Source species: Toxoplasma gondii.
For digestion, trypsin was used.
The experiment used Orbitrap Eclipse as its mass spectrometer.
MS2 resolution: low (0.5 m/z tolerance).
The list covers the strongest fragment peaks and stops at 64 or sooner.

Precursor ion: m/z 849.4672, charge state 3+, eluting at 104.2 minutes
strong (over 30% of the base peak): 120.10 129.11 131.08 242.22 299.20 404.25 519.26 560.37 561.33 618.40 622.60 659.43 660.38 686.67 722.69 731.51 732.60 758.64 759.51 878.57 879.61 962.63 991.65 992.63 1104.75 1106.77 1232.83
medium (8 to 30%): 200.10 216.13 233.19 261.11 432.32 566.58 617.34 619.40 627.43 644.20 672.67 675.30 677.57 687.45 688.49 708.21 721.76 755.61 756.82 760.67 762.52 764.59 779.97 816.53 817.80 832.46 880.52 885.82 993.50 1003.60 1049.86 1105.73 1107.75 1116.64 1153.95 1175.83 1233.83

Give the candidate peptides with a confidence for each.
LQGLSKPYIDQAGALLFLVDAADK - secure

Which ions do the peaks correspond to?
imm(F): 120.10
y1-H2O: 129.11
b2: 242.22
b3: 299.20
y4: 404.25
y5: 519.26
y12 2+: 617.34
y6: 618.40
y6 13C: 619.40
b11 2+: 622.60
b6: 627.43
b13-H2O 2+ or y19-H2O 3+: 677.57
b13 2+: 686.67
y7: 731.51
y7 13C: 732.60
y8: 878.57
y8 13C: 879.61
y9: 991.65
y9 13C: 992.63
y10: 1104.75
y11: 1175.83
y12: 1232.83
y12 13C: 1233.83

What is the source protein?
Signal recognition particle receptor subunit beta (TGME49_264440, S8GH99), residues 208 to 231.

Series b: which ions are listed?
b2, b3, b6, b11 and b13.

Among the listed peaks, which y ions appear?
y4, y5, y6, y7, y8, y9, y10, y11 and y12.

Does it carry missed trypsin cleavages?
No site was missed.